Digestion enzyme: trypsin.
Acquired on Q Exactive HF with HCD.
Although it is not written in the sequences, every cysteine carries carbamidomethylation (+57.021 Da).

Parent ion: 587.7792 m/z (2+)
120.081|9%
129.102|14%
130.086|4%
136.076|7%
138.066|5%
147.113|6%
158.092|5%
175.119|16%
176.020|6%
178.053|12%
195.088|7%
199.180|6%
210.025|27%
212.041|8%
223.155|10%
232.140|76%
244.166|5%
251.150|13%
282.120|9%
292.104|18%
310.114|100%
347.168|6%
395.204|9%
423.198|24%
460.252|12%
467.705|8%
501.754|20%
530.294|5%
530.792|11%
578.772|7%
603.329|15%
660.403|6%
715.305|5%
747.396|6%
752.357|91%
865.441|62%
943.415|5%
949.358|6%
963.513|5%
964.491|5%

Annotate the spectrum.
175.119  y1
232.140  y2
347.168  y3
460.252  y4
752.357  y6
865.441  y7
501.754  y8++
310.114  b3
423.198  b4
715.305  b6
943.415  b8
158.092  y1-NH3
292.104  b3-H2O
282.120  a3
395.204  a4
578.772  precursor-H2O++
195.088  internal-GH
223.155  internal-HL-CO
251.150  internal-HL
136.076  imm Y

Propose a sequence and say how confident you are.
DGHLYELDGR - firm, 99%